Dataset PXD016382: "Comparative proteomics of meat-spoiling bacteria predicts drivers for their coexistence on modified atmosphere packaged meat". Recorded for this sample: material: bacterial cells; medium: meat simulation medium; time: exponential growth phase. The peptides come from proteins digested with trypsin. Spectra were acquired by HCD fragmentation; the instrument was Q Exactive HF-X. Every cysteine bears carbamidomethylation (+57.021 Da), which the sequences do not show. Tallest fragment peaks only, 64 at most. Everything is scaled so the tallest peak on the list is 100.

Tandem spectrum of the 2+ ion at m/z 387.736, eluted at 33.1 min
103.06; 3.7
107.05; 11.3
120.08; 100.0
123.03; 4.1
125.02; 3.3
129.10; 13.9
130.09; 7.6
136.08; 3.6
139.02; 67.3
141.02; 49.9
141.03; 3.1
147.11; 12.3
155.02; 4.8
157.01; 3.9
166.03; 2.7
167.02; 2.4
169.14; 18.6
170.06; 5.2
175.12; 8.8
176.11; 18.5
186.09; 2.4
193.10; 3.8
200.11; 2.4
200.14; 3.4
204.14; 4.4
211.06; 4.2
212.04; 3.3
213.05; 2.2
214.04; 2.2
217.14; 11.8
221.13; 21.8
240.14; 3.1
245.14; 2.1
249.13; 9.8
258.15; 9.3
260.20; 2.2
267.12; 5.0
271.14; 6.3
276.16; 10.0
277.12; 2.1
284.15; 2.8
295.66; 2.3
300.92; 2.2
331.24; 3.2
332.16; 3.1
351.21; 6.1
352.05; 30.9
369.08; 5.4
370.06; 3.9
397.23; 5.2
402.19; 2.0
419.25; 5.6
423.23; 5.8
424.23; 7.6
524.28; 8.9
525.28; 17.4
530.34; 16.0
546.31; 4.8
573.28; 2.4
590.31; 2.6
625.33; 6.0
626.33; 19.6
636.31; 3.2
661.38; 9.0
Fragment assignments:
  147.11 y1+ +K
  260.20 y2+ +L
  331.24 y3+ +A
  530.34 y5+ +AQ
  661.38 y6+ +M
  245.14 b2+ +LM
  129.10 y1-H2O+
  130.09 y1-NH3+
  217.14 a2+
Peptide: LMAQALK - high
Modifications: none; Chemical formula: C34H63N9O9S; Matched intensity: 12%; Bond coverage: 5 of 6; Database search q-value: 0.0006